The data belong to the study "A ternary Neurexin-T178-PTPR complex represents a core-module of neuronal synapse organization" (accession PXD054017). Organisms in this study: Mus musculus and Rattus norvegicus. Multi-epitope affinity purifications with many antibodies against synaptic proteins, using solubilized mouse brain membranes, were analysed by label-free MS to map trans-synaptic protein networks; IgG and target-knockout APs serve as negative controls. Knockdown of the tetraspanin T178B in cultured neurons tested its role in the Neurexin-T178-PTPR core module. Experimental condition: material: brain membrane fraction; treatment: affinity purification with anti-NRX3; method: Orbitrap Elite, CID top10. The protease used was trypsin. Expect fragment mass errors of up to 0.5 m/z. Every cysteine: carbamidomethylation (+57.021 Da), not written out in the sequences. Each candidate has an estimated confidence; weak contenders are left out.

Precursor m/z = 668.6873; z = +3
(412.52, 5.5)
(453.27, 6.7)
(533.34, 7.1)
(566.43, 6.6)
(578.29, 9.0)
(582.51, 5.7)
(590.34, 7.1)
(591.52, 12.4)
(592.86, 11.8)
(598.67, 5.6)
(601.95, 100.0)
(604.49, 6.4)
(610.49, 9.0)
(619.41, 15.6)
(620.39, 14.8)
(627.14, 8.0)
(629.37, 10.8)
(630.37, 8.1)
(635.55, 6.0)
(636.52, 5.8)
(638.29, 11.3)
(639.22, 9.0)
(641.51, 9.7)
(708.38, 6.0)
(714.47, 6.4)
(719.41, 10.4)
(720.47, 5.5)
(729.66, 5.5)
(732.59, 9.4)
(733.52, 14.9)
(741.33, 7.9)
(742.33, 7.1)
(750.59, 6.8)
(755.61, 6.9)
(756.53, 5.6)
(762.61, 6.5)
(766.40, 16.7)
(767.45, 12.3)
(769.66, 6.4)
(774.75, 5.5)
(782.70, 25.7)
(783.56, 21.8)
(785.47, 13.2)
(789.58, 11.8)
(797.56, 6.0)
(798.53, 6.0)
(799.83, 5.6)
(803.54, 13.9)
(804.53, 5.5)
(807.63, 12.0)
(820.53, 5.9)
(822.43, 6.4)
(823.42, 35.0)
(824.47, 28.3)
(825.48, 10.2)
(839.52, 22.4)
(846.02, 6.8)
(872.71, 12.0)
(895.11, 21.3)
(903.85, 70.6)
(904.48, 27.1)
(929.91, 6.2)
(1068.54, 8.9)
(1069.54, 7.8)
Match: VVELPKTDEGLGFNIMGGK, 99%
Formula: C89H146N22O28S
Mass error: +0.2 ppm
Neutral mass: 2003.040 Da
Fragment annotation: 903.85 -> y17^2+, 823.42 -> y8, 782.70 -> y15^2+, 766.40 -> y7, 619.41 -> y6 or y12^2+, 591.52 -> b11^2+, 872.71 -> b16^2+, 1068.54 -> b10